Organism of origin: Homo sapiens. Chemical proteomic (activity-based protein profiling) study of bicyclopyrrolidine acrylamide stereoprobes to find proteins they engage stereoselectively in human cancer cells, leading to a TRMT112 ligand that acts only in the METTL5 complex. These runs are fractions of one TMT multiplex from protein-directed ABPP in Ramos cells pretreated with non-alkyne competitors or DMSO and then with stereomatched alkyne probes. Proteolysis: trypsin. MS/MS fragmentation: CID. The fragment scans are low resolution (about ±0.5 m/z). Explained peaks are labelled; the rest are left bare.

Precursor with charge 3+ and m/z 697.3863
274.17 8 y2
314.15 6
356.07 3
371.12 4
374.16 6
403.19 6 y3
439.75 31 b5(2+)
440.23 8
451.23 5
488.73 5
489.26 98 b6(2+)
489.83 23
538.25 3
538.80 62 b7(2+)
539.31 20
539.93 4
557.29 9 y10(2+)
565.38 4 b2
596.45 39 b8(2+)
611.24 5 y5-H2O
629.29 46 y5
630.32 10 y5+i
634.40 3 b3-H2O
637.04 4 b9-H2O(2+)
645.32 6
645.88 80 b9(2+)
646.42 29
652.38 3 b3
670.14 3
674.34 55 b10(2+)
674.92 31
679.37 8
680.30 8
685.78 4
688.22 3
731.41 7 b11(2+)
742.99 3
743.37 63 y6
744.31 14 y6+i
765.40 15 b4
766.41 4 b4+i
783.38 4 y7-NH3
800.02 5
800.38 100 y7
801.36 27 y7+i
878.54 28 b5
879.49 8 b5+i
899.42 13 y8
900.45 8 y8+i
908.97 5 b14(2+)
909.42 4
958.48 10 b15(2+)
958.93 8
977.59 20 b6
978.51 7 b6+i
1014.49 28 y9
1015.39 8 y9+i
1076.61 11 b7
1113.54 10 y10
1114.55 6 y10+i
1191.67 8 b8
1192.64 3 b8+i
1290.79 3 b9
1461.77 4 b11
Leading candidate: [TMTpro]-M[Oxidation]LSLLVVDVGNPEEVR - 99%
Mods: a TMTpro tag on the N-terminus and oxidation on M1
Chemical formula: C85[13C]7H157N21[15N]2O29S
Theoretical neutral mass: 2089.1414 Da
Backbone bonds with an ion: 13 of 15
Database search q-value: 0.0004
Taxon: Homo sapiens
Observed mass: 2089.137 Da
Order not shown by the fragments: M1-L2, P12-E13